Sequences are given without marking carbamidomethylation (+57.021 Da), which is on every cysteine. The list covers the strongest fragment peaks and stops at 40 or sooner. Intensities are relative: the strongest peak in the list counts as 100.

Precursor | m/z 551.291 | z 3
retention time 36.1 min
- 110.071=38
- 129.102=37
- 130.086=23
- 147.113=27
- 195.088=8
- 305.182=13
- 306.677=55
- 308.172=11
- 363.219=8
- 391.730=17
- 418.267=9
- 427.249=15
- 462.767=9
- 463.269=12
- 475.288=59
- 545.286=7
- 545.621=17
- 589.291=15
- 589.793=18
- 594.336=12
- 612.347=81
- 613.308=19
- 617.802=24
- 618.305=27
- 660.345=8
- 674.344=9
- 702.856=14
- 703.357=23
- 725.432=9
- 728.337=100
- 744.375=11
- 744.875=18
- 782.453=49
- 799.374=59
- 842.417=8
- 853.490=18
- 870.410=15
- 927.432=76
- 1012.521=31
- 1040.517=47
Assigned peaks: 147.11 is y1 +K | 305.18 is y3 +GT | 418.27 is y4 +L | 475.29 is y5 +G | 612.35 is y6 +H | 306.68 is y6(2+) | 725.43 is y7 +I | 363.22 is y7(2+) | 782.45 is y8 +G | 391.73 is y8(2+) | 853.49 is y9 +A | 427.25 is y9(2+) | 462.77 is y10(2+) +A | 613.31 is b4 | 728.34 is b5 +D | 799.37 is b6 +A | 870.41 is b7 +A | 927.43 is b8 +G | 1040.52 is b9 +I | 589.29 is b10(2+) +H | 617.80 is b11(2+) +G | 674.34 is b12(2+) +L | 702.86 is b13(2+) +G | 129.10 is y1-18 | 130.09 is y1-17 | 594.34 is y6-18 | 744.38 is b14-18(2+) | 842.42 is a7 | 1012.52 is a9 | 545.29 is precursor-18(3+) | 195.09 is int(HG) | 308.17 is int(GIH) | 110.07 is Imm-H | 589.79 is b10(2+)+i | 618.31 is b11(2+)+i | 703.36 is b13(2+)+i | 744.88 is b14-18(2+)+i
Possible sequences: {"[+42.0106]-RLWDDAAGIHGLGTK": 0.75}
Neutral mass: 1650.851 Da

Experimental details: Origin (species): Prevotella intermedia ATCC 25611 = DSM 20706. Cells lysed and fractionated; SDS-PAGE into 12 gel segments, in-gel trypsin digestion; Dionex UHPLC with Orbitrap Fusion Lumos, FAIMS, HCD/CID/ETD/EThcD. The sample: strain: ATCC 25611. Enzyme used for proteolysis: trypsin. The instrument used was Orbitrap Fusion Lumos.